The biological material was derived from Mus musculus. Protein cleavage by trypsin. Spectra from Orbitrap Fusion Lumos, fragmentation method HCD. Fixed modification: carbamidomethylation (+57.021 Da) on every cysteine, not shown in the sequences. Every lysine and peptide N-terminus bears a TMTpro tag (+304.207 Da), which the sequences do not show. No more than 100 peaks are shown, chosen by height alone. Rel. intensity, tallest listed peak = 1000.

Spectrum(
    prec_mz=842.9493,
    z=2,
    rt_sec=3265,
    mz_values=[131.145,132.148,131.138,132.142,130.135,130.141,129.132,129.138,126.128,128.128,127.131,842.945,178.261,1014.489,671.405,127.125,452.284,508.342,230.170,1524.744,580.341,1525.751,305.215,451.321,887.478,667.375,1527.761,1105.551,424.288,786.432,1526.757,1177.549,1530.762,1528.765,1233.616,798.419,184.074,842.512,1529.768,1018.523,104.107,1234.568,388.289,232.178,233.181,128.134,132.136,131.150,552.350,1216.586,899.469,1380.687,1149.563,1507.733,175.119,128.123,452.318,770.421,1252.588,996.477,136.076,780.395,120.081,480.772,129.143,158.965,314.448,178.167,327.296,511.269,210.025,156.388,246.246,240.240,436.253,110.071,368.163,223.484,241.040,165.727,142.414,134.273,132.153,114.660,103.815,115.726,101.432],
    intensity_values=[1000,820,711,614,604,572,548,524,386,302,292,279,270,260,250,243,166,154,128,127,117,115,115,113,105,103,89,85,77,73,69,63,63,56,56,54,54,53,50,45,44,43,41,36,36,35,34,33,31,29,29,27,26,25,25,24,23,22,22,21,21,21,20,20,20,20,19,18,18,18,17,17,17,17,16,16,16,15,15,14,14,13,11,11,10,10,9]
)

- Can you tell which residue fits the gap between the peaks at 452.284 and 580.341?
  The observed gap, 128.057, agrees with the residue mass of glutamine (Q), 128.059.

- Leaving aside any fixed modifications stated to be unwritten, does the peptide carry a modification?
  No, none.

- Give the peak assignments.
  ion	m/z
immonium F	120.08
tag reporter	126.13
tag reporter	127.13
tag reporter	127.13
tag reporter	128.12
tag reporter	128.13
tag reporter	128.13
tag reporter	129.13
tag reporter	129.14
tag reporter	129.14
tag reporter	130.14
tag reporter	130.14
tag reporter	131.14
tag reporter	131.15
tag reporter	131.15
tag reporter	132.14
tag reporter	132.14
tag reporter	132.15
tag reporter	132.15
immonium Y	136.08
whole tag	305.22
a1	424.29
y1	451.32
b1	452.28
y2	508.34
a2	552.35
b2	580.34
b3	667.38
y3	671.41
a4	770.42
b4-H2O	780.40
y4	786.43
b4	798.42
prec^2	842.95
y5	887.48
b5	899.47
b6-H2O	996.48
b6	1014.49
y6	1018.52
y7	1105.55
a7	1149.56
b7	1177.55
y8	1233.62
b8	1234.57

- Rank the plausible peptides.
  FQSMTDYGK
ID confidence: confident